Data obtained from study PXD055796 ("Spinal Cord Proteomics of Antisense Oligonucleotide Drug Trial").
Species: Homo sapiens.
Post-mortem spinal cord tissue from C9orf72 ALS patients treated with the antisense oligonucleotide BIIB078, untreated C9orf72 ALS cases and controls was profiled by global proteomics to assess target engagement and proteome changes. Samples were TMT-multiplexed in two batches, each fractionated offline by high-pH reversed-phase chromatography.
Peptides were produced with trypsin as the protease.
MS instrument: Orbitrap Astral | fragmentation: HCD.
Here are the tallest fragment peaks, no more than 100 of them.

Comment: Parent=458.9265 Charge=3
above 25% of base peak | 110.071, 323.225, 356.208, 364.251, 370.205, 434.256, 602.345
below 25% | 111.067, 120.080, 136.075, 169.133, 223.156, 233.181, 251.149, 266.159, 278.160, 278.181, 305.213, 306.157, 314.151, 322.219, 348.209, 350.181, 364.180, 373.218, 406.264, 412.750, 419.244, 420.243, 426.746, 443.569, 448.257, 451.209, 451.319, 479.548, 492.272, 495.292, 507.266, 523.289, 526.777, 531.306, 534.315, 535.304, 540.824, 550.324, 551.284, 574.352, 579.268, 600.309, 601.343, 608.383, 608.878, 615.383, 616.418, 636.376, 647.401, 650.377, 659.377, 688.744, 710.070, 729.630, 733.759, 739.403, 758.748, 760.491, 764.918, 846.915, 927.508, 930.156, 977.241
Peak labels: y4 531.31 | y4++ 266.16 | y5 +A 602.35 | y6 +H 739.40 | y6++ 370.21 | y7++ +L 426.75 | b2 +(tmtpro)-M(ox)A 523.29 | b3 +L 636.38 | a2 495.29 | a3 608.38 | int LH-CO 223.16 | int LH 251.15 | imm H 110.07 | cleaved tag 305.21
Interpretation: (tmtpro)-M(ox)ALHAGLWR
Certainty: about even
Measured neutral mass: 1373.758 Da